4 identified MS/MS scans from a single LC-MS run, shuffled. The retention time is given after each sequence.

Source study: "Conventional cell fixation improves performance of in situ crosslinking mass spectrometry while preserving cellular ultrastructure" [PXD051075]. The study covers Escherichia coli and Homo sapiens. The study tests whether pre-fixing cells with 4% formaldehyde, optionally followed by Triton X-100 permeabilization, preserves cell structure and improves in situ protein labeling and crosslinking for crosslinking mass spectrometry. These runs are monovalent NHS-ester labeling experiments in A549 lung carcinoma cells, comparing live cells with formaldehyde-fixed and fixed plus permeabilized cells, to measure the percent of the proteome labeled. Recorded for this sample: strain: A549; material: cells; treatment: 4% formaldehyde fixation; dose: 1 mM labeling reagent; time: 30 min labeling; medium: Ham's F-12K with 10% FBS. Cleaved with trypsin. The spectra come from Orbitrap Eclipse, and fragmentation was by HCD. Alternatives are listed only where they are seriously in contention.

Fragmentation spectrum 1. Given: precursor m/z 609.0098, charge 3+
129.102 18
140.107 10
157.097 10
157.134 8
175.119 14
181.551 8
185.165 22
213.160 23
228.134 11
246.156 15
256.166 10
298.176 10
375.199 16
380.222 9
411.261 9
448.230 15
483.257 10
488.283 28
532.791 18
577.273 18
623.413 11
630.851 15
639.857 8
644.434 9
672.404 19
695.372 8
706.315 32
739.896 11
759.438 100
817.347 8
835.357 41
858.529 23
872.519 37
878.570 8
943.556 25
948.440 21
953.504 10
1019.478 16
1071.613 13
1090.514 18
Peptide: GVVQELQQAISK[+56.0262]LEAR (90%)
Explained peaks: 129.102: a2, 157.097: b2, 175.119: y1, 228.134: int(VQ), 246.156: y2, 256.166: b3, 375.199: y3, 380.222: y6²⁺, 488.283: y4, 672.404: y5, 759.438: y6, 872.519: y7, 943.556: y8, 953.504: b9, 1071.613: y9
Recorded at 202.5 min

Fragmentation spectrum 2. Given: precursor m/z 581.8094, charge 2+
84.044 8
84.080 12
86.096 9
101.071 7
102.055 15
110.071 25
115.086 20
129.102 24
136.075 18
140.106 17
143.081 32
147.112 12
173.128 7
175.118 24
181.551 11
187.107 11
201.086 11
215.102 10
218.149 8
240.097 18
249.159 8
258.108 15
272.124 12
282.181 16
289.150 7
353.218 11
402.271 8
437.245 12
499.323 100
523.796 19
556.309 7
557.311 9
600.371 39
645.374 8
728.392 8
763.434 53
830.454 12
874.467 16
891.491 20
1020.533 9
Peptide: AAEQYTPK[+56.0262]AK (90%)
Explained peaks: 84.044: imm(E-H2O), 84.080: imm(K-NH3), 101.071: imm(Q), 102.055: imm(E), 115.086: a2, 129.102: y1-H2O, 136.075: imm(Y), 143.081: b2, 147.112: y1, 201.086: int(AE), 218.149: y2, 240.097: int(EQ-H2O), 258.108: int(EQ), 272.124: b3, 282.181: int(PK[+56.0262]), 353.218: int(PK[+56.0262]A), 402.271: y3, 437.245: y7-H2O²⁺, 499.323: y4, 600.371: y5, 763.434: y6, 874.467: y7-NH3, 891.491: y7, 1020.533: y8
Recorded at 31.5 min

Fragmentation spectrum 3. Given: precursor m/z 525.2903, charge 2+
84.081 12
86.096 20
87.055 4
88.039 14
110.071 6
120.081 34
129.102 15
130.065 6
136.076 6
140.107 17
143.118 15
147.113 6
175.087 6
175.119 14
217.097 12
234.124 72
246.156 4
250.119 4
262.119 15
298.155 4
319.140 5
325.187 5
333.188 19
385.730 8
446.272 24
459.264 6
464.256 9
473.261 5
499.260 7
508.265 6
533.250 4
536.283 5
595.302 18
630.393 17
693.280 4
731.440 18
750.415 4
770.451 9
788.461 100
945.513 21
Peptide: NFGTK[+56.0262]ISAR (90%)
Explained peaks: 86.096: imm(L/I), 87.055: a1, 120.081: imm(F), 175.119: y1, 234.124: a2, 246.156: y2, 262.119: b2, 319.140: b3, 333.188: y3, 385.730: y7-H2O²⁺, 446.272: y4, 459.264: y8-H2O²⁺, 630.393: y5, 731.440: y6, 770.451: y7-H2O, 788.461: y7
Recorded at 60.3 min

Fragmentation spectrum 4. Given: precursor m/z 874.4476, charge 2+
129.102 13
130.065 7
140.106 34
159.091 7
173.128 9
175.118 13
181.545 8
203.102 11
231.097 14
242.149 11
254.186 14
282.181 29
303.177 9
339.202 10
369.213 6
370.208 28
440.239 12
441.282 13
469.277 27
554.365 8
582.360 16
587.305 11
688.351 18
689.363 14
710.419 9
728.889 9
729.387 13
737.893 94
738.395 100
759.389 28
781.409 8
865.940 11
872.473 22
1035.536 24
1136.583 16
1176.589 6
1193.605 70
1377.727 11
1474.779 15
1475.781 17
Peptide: WSPK[+56.0262]GTYLATFHQR (90%)
Explained peaks: 159.091: imm(W), 175.118: y1, 242.149: int(K[+56.0262]G), 254.186: int(PK[+56.0262]-CO), 282.181: int(PK[+56.0262]), 303.177: y2, 339.202: int(PK[+56.0262]G), 369.213: int(SPK[+56.0262]), 440.239: y3, 587.305: y4, 688.351: y5, 689.363: y11²⁺, 728.889: y12-H2O²⁺, 729.387: y12-NH3²⁺, 737.893: y12²⁺, 738.395: y12²⁺+i, 759.389: y6, 781.409: y13²⁺, 865.940: prec-NH3²⁺, 872.473: y7, 1035.536: y8, 1136.583: y9, 1176.589: y10-NH3, 1193.605: y10, 1377.727: y11, 1474.779: y12, 1475.781: y12+i
Recorded at 106.7 min